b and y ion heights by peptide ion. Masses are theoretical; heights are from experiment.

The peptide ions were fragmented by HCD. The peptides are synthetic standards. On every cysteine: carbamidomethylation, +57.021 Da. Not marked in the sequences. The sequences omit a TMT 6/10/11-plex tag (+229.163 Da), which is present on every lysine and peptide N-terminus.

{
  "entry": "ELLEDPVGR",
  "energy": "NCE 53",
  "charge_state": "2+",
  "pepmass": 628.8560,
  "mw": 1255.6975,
  "peak_mz": [175.119,232.140,359.213,428.262,472.297,585.381,714.424,829.450],
  "RelativeIntensity": [54,19,84,100,44,18,8,12],
  "ion": ["y1","y2","b1","y4","b2","b3","b4","b5"]
}

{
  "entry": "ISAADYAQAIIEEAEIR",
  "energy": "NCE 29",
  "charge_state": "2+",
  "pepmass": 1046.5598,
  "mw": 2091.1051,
  "peak_mz": [175.119,288.203,343.254,417.246,430.286,488.283,501.323,572.361,617.325,687.387,746.368,850.451,859.452,921.488,972.536,1043.573,1049.547,1120.584,1171.632,1233.668,1242.669,1346.752,1405.732,1475.794,1520.759,1591.796,1604.837,1662.833,1675.874,1749.865,1804.917,1918.001],
  "RelativeIntensity": [27,43,62,3,28,27,27,23,30,100,13,24,17,24,13,17,22,25,16,24,22,12,63,10,17,17,9,13,2,40,10,5],
  "ion": ["y1","y2","b1","y3","b2","y4","b3","b4","y5","b5","y6","b6","y7","b7","y8","y9","b8","b9","y10","b10","y11","b11","y12","b12","y13","y14","b13","y15","b14","y16","b15","b16"]
}

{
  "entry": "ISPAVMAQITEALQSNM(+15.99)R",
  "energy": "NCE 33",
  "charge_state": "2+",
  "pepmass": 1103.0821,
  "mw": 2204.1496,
  "peak_mz": [175.119,343.254,430.286,523.229,598.376,697.445,828.485,835.409,899.522,964.452,1027.581,1065.499,1140.665,1178.583,1306.642,1370.755,1377.679,1441.792,1508.720,1862.910],
  "RelativeIntensity": [17,99,100,6,26,40,27,8,21,4,21,8,14,7,4,8,8,4,5,5],
  "ion": ["y1","b1","b2","y4","b4","b5","b6","y7","b7","y8","b8","y9","b9","y10","y11","b11","y12","b12","y13","y17"]
}